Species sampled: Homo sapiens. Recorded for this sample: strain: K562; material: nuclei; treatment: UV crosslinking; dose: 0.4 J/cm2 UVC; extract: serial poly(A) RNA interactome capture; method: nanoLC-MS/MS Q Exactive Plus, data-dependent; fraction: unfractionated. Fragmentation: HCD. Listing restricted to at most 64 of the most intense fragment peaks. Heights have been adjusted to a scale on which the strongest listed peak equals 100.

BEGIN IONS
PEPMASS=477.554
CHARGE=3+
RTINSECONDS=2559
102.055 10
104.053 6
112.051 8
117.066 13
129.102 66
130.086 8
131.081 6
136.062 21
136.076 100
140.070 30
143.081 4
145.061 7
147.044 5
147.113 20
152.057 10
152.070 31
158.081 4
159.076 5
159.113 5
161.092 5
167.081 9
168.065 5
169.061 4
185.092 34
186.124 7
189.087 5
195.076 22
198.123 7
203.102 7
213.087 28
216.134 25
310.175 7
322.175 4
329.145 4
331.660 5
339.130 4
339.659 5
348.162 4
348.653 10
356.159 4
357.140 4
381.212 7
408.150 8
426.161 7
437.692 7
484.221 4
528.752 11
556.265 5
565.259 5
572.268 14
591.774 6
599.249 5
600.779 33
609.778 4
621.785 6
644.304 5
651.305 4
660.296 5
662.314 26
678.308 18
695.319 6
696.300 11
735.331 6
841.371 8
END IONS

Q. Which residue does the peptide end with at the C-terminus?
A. Lysine (K).

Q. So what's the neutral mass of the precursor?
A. 1429.640 Da, where the mass equals 3 times (m/z − 1.00728).

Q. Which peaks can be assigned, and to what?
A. 147.113 -> y1, 310.175 -> y2, 572.268 -> y8 2+, 600.779 -> y9 2+, 651.305 -> y10 2+, 696.300 -> b6, 129.102 -> y1-H2O, 130.086 -> y1-NH3, 213.087 -> b2-H2O, 102.055 -> a1, 203.102 -> a2, 136.076 -> immonium Y

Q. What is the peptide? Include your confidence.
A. ETGNFFHC(+57.02)KYK, probability 99%

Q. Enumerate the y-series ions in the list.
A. y1, y2, y8, y9 and y10.

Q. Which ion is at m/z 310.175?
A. m/z 310.175 corresponds to y2, i.e. the last 2 residues (YK), charge 1+.

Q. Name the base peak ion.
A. m/z 136.076 is identified as immonium Y, representing the immonium ion of tyrosine.